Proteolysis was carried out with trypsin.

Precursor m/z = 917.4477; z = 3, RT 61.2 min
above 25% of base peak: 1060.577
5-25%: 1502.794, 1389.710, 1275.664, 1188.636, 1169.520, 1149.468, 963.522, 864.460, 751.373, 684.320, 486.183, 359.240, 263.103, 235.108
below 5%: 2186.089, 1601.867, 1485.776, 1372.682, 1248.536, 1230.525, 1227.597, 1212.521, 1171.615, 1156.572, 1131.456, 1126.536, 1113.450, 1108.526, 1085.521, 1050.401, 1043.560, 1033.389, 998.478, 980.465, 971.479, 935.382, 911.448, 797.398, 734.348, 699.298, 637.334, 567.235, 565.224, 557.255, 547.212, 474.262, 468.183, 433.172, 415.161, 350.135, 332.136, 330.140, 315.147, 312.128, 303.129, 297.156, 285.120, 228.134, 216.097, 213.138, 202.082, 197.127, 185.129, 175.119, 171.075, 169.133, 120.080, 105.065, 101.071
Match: DFSTNPN(deam)SADVVLNSQPVLNYDALR 90%
PTMs: deamidation on N7
Calculated monoisotopic mass: 2749.3195 Da
Precursor mass error: +0.6 ppm
Bonds covered: 17 of 24
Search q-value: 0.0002
Residues whose order the peaks leave open: D1-F2, T4-N5, P6-D10, A23-L24
Labelled peaks: y1+ at 175.119; y3+ at 359.240; y4+ at 474.262; y5+ at 637.334; y6+ at 751.373; y7+ at 864.460; y8+ at 963.522; y9+ at 1060.577; y10+ at 1188.636; y11+ at 1275.664; y12+ at 1389.710; y13+ at 1502.794; y14+ at 1601.867; y20+ at 2186.089; b2+ at 263.103; b3+ at 350.135; b5+ at 565.224; b10+ at 1050.401; b11+ at 1149.468; b12+ at 1248.536; y6-NH3+ at 734.348; y9-NH3+ at 1043.560; y10-NH3+ at 1171.615; y12-NH3+ at 1372.682; y13-NH3+ at 1485.776; b4-H2O+ at 433.172; b5-H2O+ at 547.212; b11-H2O+ at 1131.456; b12-H2O+ at 1230.525; a2+ at 235.108; precursor-H2O+++ at 911.448; int(PV-CO) at 169.133; int(AL) at 185.129; int(PV) at 197.127; int(NS) at 202.082; int(TN) at 216.097; int(LN) at 228.134; int(STN-H2O) at 285.120; int(STN) at 303.129; int(NSQ-H2O) at 312.128; int(NSQ) at 330.140; int(PN(deam)SAD) at 486.183; immonium Q at 101.071; immonium F at 120.080